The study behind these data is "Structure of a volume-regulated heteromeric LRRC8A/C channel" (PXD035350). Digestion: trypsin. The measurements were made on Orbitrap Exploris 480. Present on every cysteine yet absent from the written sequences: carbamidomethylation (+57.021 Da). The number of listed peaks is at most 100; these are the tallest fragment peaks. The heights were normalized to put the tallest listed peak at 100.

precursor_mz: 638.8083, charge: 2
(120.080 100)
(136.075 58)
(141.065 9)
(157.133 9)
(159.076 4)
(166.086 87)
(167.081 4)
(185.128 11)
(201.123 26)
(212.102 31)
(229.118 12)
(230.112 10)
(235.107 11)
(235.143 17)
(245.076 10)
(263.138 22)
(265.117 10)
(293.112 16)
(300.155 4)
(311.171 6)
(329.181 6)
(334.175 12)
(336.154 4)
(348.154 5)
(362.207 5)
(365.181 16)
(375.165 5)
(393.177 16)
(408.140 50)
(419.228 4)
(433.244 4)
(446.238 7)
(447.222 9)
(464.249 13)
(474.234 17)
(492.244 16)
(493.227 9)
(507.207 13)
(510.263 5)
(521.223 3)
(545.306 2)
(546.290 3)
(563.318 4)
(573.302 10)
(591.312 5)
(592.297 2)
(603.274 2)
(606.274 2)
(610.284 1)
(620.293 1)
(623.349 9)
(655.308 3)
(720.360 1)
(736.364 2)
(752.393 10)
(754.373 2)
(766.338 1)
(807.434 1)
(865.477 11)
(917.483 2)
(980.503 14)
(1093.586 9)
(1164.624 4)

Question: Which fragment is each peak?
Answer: 166.086 -> y1 +F, 159.076 -> b2 +GT, 230.112 -> b3 +A, 393.177 -> b4 +Y, 492.244 -> b5 +V, 591.312 -> b6 +V, 754.373 -> b7 +Y, 141.065 -> b2-H2O, 212.102 -> b3-H2O, 375.165 -> b4-H2O, 474.234 -> b5-H2O, 573.302 -> b6-H2O, 736.364 -> b7-H2O, 365.181 -> a4, 464.249 -> a5, 563.318 -> a6, 201.123 -> DI-CO internal, 229.118 -> DI internal, 235.107 -> AY internal, 235.143 -> YV-CO internal, 245.076 -> ED internal, 263.138 -> YV internal, 265.117 -> YE-CO internal, 293.112 -> YE internal, 334.175 -> AYV internal, 336.154 -> TAY internal, 362.207 -> YVV internal, 408.140 -> YED internal, 433.244 -> AYVV internal, 507.207 -> VYED internal, 521.223 -> YEDI internal, 120.080 -> imm. F, 136.075 -> imm. Y

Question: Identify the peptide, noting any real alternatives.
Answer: GTAYVVYEDIF - confident

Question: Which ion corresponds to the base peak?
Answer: At m/z 120.080 the ion is imm. F, which denotes the immonium ion of phenylalanine.

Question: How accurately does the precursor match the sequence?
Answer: Using the theoretical m/z of 638.8084, one obtains an error of -0.2 ppm.